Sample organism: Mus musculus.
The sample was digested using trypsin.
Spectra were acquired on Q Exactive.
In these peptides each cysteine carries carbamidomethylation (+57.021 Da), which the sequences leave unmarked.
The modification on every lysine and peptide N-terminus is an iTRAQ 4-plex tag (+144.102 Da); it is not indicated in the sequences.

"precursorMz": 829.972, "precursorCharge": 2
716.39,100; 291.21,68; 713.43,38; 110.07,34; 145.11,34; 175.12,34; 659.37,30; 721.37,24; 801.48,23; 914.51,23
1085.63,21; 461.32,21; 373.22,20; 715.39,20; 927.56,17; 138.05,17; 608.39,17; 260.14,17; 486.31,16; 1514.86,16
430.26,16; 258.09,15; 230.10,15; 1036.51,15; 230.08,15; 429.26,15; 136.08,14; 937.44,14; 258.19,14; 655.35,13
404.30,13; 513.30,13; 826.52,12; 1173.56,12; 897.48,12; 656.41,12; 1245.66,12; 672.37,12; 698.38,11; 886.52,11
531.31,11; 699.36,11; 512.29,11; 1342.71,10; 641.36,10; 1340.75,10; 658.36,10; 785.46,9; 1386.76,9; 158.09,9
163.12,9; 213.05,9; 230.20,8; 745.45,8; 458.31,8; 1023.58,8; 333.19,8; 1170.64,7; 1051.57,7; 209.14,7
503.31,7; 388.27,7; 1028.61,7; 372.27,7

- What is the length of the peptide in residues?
  Its length is 11 residues.

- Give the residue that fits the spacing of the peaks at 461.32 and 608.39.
  The spacing comes out at 147.07. That corresponds to phenylalanine (F), residue mass 147.07.

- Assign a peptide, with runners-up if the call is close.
  IREEIEHFGIK
ID confidence: 99%
Other candidates: none in contention

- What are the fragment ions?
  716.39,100 [?]; 291.21,68 [y1]; 713.43,38 [?]; 110.07,34 [imm H]; 145.11,34 [tag ion]; 175.12,34 [?]; 659.37,30 [?]; 721.37,24 [?]; 801.48,23 [?]; 914.51,23 [b6]
1085.63,21 [?]; 461.32,21 [y3]; 373.22,20 [?]; 715.39,20 [?]; 927.56,17 [?]; 138.05,17 [?]; 608.39,17 [y4]; 260.14,17 [?]; 486.31,16 [?]; 1514.86,16 [?]
430.26,16 [?]; 258.09,15 [?]; 230.10,15 [?]; 1036.51,15 [?]; 230.08,15 [?]; 429.26,15 [?]; 136.08,14 [?]; 937.44,14 [?]; 258.19,14 [b1]; 655.35,13 [b4-NH3]
404.30,13 [y2]; 513.30,13 [?]; 826.52,12 [?]; 1173.56,12 [?]; 897.48,12 [b6-NH3]; 656.41,12 [?]; 1245.66,12 [y9]; 672.37,12 [?]; 698.38,11 [?]; 886.52,11 [?]
531.31,11 [?]; 699.36,11 [?]; 512.29,11 [?]; 1342.71,10 [?]; 641.36,10 [?]; 1340.75,10 [?]; 658.36,10 [?]; 785.46,9 [b5]; 1386.76,9 [?]; 158.09,9 [?]
163.12,9 [?]; 213.05,9 [?]; 230.20,8 [a1]; 745.45,8 [y5]; 458.31,8 [?]; 1023.58,8 [a7]; 333.19,8 [?]; 1170.64,7 [?]; 1051.57,7 [b7]; 209.14,7 [?]
503.31,7 [?]; 388.27,7 [?]; 1028.61,7 [?]; 372.27,7 [?]

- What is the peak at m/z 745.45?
  m/z 745.45 represents y5, namely the last 5 residues (HFGIK), charge 1+.

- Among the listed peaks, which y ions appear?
  y1, y2, y3, y4, y5 and y9.

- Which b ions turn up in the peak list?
  b1, b5, b6 and b7.

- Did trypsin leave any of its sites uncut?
  The sequence shows 1: after R2.